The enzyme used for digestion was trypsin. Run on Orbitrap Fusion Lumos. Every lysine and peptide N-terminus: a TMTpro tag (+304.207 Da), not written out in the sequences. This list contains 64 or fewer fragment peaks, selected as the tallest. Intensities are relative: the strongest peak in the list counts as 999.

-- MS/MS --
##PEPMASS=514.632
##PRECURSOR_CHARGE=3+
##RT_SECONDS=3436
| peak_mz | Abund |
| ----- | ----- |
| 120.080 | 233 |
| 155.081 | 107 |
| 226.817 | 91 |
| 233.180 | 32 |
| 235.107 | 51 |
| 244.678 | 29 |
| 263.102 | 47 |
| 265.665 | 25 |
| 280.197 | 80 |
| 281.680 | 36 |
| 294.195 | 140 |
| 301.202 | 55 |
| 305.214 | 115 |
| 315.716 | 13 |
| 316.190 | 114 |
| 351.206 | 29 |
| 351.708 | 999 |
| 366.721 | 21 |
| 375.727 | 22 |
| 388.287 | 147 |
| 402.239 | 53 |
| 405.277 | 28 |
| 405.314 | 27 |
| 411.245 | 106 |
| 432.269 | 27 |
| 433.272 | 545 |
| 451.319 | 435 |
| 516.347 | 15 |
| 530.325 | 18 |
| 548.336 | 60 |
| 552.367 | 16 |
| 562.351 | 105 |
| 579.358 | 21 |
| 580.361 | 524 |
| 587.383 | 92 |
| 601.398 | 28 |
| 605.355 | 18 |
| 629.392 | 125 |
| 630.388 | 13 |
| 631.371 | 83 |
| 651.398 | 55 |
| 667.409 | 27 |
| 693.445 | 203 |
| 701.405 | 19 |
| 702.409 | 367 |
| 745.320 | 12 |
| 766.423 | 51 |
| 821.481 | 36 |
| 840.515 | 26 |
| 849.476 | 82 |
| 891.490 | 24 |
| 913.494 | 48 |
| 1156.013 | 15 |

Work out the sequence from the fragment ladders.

The precursor has m/z 514.632 and charge 3+, which gives a neutral mass of 1540.874 Da.

y ions read from the C-terminal end; the starting point is water plus a proton (19.018):
y1 451.319: +432.301 = K(+304.21)
y2 580.361: +129.042 = E
y3 651.398: +71.037 = A
y4 766.423: +115.025 = D
y5 913.494: +147.071 = F
Mass difference, last y ion to MH+: 628.39 = an unassigned stretch

The b series is read from the N-terminus and starts from a proton (1.007):
b1 433.272: +432.265 = Q with the terminal +304.21
b2 530.325: +97.053 = P
b3 629.392: +99.067 = V
b5 891.490: +262.098 = a gap consistent with D + F, or M + M
Gap from the last b ion to MH+ - H2O: 632.38 = an unassigned stretch

Peptide: QPVFDAEK | calculated mass: 1540.875 Da.

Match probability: 99%
Interpreted peaks: 120.080 imm(F); 281.680 y2-H2O++; 305.214 intact tag; 405.277 a1; 433.272 b1; 451.319 y1; 530.325 b2; 562.351 y2-H2O; 580.361 y2; 601.398 a3; 629.392 b3; 651.398 y3; 766.423 y4; 891.490 b5; 913.494 y5